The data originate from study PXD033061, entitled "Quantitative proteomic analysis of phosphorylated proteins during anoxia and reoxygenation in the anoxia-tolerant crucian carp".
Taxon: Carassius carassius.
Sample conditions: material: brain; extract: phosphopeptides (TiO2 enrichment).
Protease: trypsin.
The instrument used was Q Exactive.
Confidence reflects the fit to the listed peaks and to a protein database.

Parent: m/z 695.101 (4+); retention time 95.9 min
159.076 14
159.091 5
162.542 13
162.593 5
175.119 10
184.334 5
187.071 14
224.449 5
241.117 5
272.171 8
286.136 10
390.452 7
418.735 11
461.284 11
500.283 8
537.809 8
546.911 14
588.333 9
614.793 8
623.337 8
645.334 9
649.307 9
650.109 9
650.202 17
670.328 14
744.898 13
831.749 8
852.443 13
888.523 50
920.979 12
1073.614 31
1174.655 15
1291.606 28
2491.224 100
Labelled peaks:
  159.076 a2
  159.091 immonium W
  175.119 y1
  187.071 b2
  286.136 b3
  461.284 y4
  500.283 y10-NH3^2
  744.898 y15^2
  888.523 y9
  1073.614 y11
  1174.655 y12
Potential peptides:
1) DAVTEVHWHDVAGWTGQGGSLLGTKR, probable, 90%
PTMs: none; Molecular formula: C122H185N37O38; Bonds covered: 8 of 25; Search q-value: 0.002; Order not fixed by the main ion series: D1-A2, T4-V11, A12-W14, G16-Q17, G18-L22, G23-K25